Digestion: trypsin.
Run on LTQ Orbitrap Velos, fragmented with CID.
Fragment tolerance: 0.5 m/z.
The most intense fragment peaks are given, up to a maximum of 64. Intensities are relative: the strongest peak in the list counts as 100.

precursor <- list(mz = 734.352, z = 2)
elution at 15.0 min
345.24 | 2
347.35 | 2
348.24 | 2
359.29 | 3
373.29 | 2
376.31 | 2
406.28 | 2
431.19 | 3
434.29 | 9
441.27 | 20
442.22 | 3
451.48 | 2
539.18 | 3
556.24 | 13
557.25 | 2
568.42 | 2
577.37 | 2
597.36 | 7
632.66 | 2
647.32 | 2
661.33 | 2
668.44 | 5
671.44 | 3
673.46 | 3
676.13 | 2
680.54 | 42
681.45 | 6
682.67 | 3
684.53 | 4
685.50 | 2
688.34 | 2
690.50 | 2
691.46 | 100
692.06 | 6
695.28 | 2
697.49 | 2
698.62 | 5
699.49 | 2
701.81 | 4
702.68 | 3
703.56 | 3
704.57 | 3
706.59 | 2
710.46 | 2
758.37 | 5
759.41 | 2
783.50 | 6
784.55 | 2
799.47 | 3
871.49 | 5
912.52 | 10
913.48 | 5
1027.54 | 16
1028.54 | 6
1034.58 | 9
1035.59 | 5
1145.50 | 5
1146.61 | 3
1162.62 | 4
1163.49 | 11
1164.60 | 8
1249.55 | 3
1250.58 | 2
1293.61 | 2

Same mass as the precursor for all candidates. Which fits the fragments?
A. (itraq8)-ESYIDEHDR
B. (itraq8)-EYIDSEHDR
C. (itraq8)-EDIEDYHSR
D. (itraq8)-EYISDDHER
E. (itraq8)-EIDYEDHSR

(itraq8)-EYISDDHER, option D. b and y ions matched: 9 for A, 10 for B, 4 for C, 14 for D and 4 for E.

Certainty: 99%
Peak identities: y3 = 441.27 | y4 = 556.24 | y5 = 671.44 | y6 = 758.37 | y7 = 871.49 | y8 = 1034.58 | b1 = 434.29 | b2 = 597.36 | b3 = 710.46 | b5 = 912.52 | b6 = 1027.54 | b7 = 1164.60 | b8 = 1293.61 | y4-NH3 = 539.18 | a1 = 406.28 | y3 iso1 = 442.22 | y4 iso1 = 557.25 | y6 iso1 = 759.41 | b5 iso1 = 913.48 | b6 iso1 = 1028.54 | y8 iso1 = 1035.59